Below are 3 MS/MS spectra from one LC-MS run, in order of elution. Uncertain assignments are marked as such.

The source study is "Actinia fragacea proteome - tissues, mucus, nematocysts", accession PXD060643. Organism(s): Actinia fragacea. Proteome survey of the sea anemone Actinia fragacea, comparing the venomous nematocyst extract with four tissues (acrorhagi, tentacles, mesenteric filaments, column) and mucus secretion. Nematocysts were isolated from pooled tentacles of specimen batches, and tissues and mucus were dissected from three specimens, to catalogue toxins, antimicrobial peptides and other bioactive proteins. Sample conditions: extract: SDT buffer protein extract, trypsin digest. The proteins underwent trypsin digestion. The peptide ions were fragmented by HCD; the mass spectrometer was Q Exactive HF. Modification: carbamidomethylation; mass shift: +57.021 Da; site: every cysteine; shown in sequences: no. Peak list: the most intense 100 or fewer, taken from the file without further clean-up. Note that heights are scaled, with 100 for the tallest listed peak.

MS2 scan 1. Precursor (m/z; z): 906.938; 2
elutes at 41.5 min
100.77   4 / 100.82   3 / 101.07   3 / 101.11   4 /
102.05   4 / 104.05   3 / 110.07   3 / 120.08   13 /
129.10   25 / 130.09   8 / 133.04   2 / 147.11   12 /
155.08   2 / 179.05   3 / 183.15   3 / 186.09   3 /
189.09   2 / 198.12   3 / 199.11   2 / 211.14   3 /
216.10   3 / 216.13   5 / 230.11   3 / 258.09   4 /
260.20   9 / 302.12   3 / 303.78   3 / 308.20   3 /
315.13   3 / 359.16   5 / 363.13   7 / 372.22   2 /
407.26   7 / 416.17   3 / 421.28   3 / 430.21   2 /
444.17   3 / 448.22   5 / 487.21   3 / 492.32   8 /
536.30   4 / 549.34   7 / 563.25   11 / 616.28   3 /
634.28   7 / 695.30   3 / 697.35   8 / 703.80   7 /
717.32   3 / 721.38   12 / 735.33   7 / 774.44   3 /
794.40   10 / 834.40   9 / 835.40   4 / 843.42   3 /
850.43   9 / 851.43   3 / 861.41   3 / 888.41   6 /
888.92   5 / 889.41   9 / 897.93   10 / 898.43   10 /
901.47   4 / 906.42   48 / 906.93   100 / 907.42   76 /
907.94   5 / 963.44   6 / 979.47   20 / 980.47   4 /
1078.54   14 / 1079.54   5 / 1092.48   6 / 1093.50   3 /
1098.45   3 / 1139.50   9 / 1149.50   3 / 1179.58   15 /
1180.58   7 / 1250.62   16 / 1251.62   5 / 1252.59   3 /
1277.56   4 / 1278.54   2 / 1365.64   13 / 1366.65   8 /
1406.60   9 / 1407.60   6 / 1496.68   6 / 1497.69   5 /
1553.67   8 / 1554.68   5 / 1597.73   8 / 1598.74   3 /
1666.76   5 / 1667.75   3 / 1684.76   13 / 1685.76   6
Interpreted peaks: -
Assignment: unknown

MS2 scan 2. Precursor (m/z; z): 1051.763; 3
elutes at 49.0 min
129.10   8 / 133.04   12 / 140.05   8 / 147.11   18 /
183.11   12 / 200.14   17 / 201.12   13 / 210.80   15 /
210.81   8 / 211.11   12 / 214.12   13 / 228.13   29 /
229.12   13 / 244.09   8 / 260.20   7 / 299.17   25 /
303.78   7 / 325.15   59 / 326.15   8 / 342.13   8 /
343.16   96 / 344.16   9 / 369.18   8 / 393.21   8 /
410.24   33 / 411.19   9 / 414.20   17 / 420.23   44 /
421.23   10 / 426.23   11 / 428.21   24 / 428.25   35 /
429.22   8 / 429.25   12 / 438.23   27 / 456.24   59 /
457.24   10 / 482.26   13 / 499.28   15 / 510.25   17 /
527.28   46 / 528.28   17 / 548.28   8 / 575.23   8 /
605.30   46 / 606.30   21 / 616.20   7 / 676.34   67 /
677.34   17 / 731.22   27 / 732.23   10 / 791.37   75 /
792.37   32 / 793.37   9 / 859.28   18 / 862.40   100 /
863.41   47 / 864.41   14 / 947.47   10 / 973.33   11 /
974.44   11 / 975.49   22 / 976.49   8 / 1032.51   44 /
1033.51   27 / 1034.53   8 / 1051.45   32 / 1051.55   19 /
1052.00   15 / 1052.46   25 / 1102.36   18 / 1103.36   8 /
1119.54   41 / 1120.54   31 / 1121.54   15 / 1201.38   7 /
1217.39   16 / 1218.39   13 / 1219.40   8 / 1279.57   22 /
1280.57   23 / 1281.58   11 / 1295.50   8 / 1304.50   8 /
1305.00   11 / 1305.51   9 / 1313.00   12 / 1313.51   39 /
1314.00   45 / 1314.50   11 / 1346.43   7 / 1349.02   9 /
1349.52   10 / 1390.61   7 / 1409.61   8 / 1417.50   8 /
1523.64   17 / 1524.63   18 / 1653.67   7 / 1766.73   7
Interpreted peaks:
- y1 +K, 147.11
- y2 +L, 260.20
- y3 +C, 420.23
- y4 +Q, 548.28
- y5 +G, 605.30
- y6 +A, 676.34
- y7 +D, 791.37
- y8 +A, 862.40
- y9 +L, 975.49
- y10 +G, 1032.51
- y11 +S, 1119.54
- y12 +C, 1279.57
- y14 +DE, 1523.64
- y16 +NE, 1766.73
- y23(2+), 1313.51
- y24(2+) +A, 1349.02
- b2 +EV, 229.12
- b3 +N, 343.16
- b4 +I, 456.24
- b5 +A, 527.28
- y1-H2O, 129.10
- y23-H2O(2+), 1304.50
- b2-H2O, 211.11
- b3-H2O, 325.15
- b4-H2O, 438.23
- b5-NH3, 510.25
- a2, 201.12
- a4, 428.25
- a5, 499.28
- internal NI-CO, 200.14
- internal VN, 214.12
- internal NI, 228.13
- internal DQ, 244.09
- internal NIA, 299.17
- internal PED, 342.13
- imm(C(cam)), 133.04
- b3-H2O 13C, 326.15
- b3 13C, 344.16
- y3 13C, 421.23
- a4 13C, 429.25
- b4 13C, 457.24
- b5 13C, 528.28
- y5 13C, 606.30
- y6 13C, 677.34
- y7 13C, 792.37
- y7 13C2, 793.37
- y8 13C, 863.41
- y8 13C2, 864.41
- y9 13C, 976.49
- y10 13C, 1033.51
- y11 13C, 1120.54
- y11 13C2, 1121.54
- y12 13C, 1280.57
- y12 13C2, 1281.58
- y23-H2O(2+) 13C, 1305.00
- y23-H2O(2+) 13C2, 1305.51
- y23(2+) 13C, 1314.00
- y23(2+) 13C2, 1314.50
- y24(2+) 13C, 1349.52
- y14 13C, 1524.63
Assignment: EVNIAPEDCN(deam)DQNEDECSGLADAGQCLK picked at isotope +1, toss-up, 45%; else EVNIAPEDCNDQNEDECSGLADAGQCLK picked at isotope +2, long shot, 20%; else EVNIAPEDCNDQ(deam)NEDECSGLADAGQCLK picked at isotope +1, long shot, 10%; else EVNIAPEDCNDQN(deam)EDECSGLADAGQCLK picked at isotope +1, long shot, 10%
Protein: Keratinocyte proline-rich protein-like isoform X1 (LOC116291104, A0A6P8HGJ1)

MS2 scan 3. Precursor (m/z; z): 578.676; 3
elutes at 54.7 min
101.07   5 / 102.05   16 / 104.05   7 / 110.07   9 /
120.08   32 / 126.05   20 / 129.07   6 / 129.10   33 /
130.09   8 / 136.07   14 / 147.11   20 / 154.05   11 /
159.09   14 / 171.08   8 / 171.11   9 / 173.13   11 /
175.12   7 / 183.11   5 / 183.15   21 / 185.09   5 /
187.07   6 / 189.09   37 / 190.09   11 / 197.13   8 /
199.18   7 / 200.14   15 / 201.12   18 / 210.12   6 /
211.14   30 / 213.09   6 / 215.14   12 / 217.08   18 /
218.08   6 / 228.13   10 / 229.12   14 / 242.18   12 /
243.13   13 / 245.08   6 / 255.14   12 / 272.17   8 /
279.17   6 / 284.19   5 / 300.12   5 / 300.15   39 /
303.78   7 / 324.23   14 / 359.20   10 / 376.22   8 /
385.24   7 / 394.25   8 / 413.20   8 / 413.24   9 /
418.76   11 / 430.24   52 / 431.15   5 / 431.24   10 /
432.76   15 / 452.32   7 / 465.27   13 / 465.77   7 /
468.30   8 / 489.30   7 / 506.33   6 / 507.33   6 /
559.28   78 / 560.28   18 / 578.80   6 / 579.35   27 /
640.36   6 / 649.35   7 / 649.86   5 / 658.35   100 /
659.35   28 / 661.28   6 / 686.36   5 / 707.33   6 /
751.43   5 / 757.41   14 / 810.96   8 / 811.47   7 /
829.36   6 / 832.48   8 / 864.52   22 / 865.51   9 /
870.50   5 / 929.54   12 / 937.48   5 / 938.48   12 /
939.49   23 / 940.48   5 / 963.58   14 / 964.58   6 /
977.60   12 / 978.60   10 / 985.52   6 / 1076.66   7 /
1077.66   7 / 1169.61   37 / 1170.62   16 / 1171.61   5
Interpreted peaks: -
Assignment: not identified